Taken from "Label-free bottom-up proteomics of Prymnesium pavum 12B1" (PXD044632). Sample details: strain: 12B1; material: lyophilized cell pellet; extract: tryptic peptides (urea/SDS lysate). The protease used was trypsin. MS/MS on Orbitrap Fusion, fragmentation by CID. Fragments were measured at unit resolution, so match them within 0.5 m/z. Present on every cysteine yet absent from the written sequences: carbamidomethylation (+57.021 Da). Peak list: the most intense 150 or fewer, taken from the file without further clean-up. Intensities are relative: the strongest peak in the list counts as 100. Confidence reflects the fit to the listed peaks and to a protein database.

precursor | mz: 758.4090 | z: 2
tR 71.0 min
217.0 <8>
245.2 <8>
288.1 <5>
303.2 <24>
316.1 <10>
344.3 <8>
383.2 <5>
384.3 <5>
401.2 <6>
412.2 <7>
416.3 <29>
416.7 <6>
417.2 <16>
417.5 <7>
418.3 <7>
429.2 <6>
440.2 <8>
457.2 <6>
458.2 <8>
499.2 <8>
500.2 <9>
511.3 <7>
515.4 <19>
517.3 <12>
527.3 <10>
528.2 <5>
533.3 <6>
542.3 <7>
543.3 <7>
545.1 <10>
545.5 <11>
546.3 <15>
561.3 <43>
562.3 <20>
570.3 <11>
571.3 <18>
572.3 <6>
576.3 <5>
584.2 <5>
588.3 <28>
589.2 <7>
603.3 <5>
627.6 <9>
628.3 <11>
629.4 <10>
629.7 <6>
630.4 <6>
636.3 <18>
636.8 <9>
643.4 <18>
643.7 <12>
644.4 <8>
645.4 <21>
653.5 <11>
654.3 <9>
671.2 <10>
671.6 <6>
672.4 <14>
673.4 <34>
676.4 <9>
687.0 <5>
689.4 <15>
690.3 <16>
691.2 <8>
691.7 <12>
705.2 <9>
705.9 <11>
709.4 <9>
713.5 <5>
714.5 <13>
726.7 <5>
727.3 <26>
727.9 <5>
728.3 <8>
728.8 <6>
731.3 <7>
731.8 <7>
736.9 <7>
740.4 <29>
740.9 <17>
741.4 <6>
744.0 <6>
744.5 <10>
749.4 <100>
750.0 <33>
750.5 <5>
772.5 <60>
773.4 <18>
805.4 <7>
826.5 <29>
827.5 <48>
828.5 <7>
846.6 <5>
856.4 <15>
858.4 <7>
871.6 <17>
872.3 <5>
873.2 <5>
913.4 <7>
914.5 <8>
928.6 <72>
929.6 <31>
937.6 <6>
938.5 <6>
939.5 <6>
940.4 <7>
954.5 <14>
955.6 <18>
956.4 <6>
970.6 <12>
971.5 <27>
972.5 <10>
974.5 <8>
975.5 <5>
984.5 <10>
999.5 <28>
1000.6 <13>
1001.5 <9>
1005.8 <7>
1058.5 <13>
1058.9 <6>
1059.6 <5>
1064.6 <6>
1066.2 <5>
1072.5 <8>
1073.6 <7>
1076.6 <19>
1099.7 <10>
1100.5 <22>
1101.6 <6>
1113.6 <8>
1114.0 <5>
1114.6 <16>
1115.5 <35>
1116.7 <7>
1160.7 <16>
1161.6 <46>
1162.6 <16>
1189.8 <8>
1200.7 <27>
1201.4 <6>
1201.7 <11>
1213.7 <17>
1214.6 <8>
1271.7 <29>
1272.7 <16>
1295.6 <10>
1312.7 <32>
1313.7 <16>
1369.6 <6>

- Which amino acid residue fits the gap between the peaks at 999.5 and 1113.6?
  Gap 114.1: asparagine (N), residue mass 114.0.

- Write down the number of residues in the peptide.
  It contains 16 residues.

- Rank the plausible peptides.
  MIASNAGVEGAVIVGK [secure]

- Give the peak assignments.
  b2 245.2, a3 288.1, y3 303.2, b3 316.1, y4 416.3, b5-H2O 499.2, y5 515.4, b5 517.3, b6-H2O 570.3, b6-NH3 571.3, b6-NH3 isotope 572.3, b6 588.3, b6 isotope 589.2, b7-NH3 628.3, y14++ 636.3, y7 643.4, b7 645.4, b8-NH3 727.3, b8 744.5, prec-H2O++ 749.4, y8 772.5, y8 isotope 773.4, b9-NH3 856.4, y9 871.6, b10-NH3 913.4, y10 928.6, y10 isotope 929.6, b11-NH3 984.5, y11 999.5, y11 isotope 1000.6, a12 1072.5, b12 1100.5, b12 isotope 1101.6, y12 1113.6, y13 1200.7, b13 1213.7, b13 isotope 1214.6, y14 1271.7, y14 isotope 1272.7, b14 1312.7, b14 isotope 1313.7, b15 1369.6

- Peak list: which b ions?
  b2, b3, b5, b6, b7, b8, b12, b13, b14 and b15.